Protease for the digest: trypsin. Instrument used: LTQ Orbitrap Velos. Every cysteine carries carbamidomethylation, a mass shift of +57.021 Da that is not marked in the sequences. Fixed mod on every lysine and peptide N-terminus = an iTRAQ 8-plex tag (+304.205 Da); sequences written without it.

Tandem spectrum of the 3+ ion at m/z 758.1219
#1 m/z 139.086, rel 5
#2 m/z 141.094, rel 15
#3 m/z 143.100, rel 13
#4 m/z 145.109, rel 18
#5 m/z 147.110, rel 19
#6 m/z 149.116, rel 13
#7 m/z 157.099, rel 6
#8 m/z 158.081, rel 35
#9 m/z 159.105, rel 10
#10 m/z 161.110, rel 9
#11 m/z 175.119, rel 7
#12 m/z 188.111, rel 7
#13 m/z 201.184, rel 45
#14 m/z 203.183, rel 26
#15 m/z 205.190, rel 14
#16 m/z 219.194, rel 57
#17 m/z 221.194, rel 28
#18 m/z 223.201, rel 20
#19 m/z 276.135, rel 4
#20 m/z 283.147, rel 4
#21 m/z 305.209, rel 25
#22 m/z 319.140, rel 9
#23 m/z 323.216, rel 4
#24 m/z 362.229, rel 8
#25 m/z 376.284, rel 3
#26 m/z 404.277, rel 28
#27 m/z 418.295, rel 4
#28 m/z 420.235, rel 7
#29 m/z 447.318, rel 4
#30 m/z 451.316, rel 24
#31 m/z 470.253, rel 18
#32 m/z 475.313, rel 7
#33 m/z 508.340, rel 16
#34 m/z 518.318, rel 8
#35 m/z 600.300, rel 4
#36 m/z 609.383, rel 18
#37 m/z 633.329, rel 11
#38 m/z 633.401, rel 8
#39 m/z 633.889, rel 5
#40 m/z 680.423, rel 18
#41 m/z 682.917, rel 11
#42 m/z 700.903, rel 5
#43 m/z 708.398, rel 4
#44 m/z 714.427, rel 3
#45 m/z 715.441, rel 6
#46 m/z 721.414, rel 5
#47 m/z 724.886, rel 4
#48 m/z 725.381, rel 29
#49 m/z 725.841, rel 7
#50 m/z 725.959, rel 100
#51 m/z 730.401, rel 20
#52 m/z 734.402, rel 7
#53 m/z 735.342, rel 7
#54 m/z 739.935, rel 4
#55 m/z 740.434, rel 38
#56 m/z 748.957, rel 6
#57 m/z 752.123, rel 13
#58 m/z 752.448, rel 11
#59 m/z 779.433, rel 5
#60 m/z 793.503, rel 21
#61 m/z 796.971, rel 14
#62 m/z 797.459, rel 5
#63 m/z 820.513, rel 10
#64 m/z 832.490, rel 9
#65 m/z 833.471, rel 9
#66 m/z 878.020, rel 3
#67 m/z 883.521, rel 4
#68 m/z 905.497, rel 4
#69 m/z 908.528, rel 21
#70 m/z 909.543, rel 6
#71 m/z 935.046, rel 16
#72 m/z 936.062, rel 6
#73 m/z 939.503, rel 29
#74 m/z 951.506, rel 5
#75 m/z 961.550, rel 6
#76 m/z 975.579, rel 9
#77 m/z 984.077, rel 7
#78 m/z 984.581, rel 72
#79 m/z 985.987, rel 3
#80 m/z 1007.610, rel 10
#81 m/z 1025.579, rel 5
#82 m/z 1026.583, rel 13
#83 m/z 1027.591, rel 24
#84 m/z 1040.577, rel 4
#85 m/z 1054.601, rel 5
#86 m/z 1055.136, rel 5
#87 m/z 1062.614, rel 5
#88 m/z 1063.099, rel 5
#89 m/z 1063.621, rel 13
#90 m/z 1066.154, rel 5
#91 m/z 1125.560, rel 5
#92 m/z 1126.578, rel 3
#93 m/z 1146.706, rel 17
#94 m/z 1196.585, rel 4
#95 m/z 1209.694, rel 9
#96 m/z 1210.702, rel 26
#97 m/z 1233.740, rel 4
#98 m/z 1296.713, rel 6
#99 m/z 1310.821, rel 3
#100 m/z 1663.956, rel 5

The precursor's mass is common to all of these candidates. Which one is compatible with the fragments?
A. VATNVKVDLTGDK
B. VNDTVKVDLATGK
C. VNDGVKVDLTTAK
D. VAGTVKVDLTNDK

Which one? B, VNDTVKVDLATGK.

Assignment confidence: 0.99
Fragment ions: 451.316 y1 | 508.340 y2 | 609.383 y3 | 680.423 y4 | 793.503 y5 | 908.528 y6 | 1007.610 y7 | 820.513 y10 2+ | 878.020 y11 2+ | 935.046 y12 2+ | 404.277 b1 | 518.318 b2 | 734.402 b4 | 833.471 b5 | 682.917 b7 2+ | 740.434 b8 2+ | 796.971 b9 2+ | 1663.956 b10 | 832.490 b10 2+ | 376.284 a1 | 752.123 prec-H2O 3+ | 752.448 prec-NH3 3+ | 305.209 intact tag